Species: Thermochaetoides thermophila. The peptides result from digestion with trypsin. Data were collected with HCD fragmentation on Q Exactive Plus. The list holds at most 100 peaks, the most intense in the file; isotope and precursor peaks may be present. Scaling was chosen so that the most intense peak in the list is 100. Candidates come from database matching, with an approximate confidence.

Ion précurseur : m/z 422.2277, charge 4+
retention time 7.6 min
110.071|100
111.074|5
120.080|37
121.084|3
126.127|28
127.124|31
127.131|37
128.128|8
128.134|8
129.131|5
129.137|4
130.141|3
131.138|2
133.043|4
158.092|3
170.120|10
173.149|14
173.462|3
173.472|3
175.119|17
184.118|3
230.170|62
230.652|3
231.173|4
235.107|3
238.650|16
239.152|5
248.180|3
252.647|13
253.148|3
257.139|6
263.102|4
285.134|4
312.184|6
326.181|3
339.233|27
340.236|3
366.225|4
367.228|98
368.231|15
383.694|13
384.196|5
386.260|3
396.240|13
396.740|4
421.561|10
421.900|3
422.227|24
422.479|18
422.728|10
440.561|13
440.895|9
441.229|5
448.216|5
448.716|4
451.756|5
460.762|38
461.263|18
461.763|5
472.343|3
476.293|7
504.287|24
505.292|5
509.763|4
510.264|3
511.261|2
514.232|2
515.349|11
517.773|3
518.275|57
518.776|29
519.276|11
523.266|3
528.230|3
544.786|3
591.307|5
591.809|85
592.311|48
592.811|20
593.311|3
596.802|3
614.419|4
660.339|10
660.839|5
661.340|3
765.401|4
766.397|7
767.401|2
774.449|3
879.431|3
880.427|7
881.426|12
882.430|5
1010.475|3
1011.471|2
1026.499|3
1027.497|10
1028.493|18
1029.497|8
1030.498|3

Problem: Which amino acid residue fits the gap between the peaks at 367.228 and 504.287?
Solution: The difference is 137.059, which corresponds to histidine (H), residue mass 137.059.

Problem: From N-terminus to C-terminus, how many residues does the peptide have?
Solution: 9 residues in total.

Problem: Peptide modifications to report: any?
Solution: Yes. Mods: a TMT 6/10/11-plex tag on the N-terminus, carbamidomethylation on C6 and a TMT 6/10/11-plex tag on K8.

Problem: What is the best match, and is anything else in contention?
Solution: (tmt)-HHFDEC(cam)VK(tmt)R 99%

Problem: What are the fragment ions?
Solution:
y1 175.119
y4^2 396.240
y5^2 460.762
y6^2 518.275
y7^2 591.809
y8^2 660.339
y8^3 440.561
b1 367.228
b1^2 184.118
b2 504.287
b2^2 252.647
b3^2 326.181
b4^2 383.694
b5^2 448.216
b6^2 528.230
y1-NH3 158.092
y2-NH3 515.349
y3-NH3 614.419
y4-NH3 774.449
y5-H2O^2 451.756
y6-NH3^2 509.763
a1 339.233
a2 476.293
prec^4 422.227
internal FD-CO 235.107
internal HF-CO 257.139
internal FD 263.102
internal HF 285.134
Imm-H 110.071
Imm-F 120.080
Imm-C(cam) 133.043
cleaved tag 230.170
reporter ion 126.127
reporter ion 127.124
reporter ion 127.131
reporter ion 128.128
reporter ion 128.134
reporter ion 129.131
reporter ion 129.137
reporter ion 130.141
reporter ion 131.138
Imm-H 13C 111.074
Imm-F 13C 121.084
cleaved tag 13C 231.173
b2^2 13C 253.148
a1 13C 340.236
b1 13C 368.231
b4^2 13C 384.196
y4^2 13C 396.740
prec^4 13C 422.479
prec^4 13C2 422.728
y8^3 13C 440.895
y8^3 13C2 441.229
b5^2 13C 448.716
y5^2 13C 461.263
y5^2 13C2 461.763
b2 13C 505.292
y6-NH3^2 13C 510.264
y6^2 13C 518.776
y6^2 13C2 519.276
y7^2 13C 592.311
y7^2 13C2 592.811
y7^2 13C3 593.311
y8^2 13C 660.839
y8^2 13C2 661.340